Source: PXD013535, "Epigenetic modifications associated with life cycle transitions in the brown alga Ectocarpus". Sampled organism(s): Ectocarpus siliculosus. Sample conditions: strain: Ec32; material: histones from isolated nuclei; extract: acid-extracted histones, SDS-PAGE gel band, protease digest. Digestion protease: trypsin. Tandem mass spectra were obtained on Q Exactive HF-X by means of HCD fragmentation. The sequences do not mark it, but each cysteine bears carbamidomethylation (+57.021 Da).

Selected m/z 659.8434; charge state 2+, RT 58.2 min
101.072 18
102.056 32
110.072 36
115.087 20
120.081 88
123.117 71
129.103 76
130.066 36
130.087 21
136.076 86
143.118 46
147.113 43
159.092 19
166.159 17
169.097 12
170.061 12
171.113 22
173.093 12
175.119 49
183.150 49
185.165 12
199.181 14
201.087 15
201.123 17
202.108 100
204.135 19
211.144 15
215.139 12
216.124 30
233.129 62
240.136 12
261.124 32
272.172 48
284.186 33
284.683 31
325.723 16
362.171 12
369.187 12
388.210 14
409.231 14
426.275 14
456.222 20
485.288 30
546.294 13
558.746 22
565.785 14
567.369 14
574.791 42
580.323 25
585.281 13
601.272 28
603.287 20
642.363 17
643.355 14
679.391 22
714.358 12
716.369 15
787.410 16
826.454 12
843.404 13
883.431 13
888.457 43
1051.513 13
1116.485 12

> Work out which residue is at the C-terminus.
It is lysine (K).

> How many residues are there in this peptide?
Length: 12 residues.

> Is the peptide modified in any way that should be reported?
No, none to report.

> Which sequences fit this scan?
{"GLPYTALFHDGK": "99%"}

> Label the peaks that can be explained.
{"147.113": "y1", "204.135": "y2", "456.222": "y4", "603.287": "y5", "716.369": "y6", "787.410": "y7", "888.457": "y8", "1051.513": "y9", "574.791": "y10 2+", "171.113": "b2", "129.103": "y1-H2O", "130.087": "y1-NH3", "585.281": "y5-H2O", "565.785": "y10-H2O 2+", "143.118": "a2", "362.171": "int(PYT)", "546.294": "int(PYTAL)", "110.072": "immonium H", "120.081": "immonium F", "136.076": "immonium Y"}

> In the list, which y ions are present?
y1, y2, y4, y5, y6, y7, y8, y9 and y10.

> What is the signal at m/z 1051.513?
Identity of m/z 1051.513: y9 - the last 9 residues (YTALFHDGK), charge 1+.